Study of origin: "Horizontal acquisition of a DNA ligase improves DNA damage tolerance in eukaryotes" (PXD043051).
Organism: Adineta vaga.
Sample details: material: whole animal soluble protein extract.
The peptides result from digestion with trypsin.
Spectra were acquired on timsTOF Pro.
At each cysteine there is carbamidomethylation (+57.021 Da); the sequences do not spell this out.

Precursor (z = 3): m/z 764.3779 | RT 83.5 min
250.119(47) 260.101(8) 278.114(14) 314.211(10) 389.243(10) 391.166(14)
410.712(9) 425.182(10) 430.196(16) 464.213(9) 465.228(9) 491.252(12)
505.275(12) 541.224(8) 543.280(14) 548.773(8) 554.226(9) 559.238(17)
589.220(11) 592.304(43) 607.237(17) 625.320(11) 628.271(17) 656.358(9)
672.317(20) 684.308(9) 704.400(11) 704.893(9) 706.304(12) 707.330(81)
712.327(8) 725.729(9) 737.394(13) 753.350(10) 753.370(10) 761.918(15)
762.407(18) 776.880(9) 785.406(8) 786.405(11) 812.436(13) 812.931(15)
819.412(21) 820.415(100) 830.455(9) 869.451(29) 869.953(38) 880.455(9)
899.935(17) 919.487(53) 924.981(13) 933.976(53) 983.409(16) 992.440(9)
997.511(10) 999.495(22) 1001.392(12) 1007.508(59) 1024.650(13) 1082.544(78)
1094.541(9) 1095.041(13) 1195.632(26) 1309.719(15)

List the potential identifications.
NYFENTDVLIYVIDSSDRK 0.99

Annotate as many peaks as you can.
505.275 y4, 592.304 y5 +S, 707.330 y6 +D, 820.415 y7 +I, 410.712 y7++, 919.487 y8 +V, 1082.544 y9 +Y, 1195.632 y10 +I, 704.400 y12++ +VL, 761.918 y13++ +D, 812.436 y14++ +T, 869.451 y15++ +N, 933.976 y16++ +E, 1007.508 y17++ +F, 278.114 b2 +NY, 425.182 b3 +F, 554.226 b4 +E, 983.409 b8, 924.981 y16-H2O++, 260.101 b2-H2O, 250.119 a2, 430.196 int(NTDV), 491.252 int(YVID), 812.931 y14++ M+1, 869.953 y15++ M+1

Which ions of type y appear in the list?
y4, y5, y6, y7, y8, y9, y10, y12, y13, y14, y15, y16 and y17.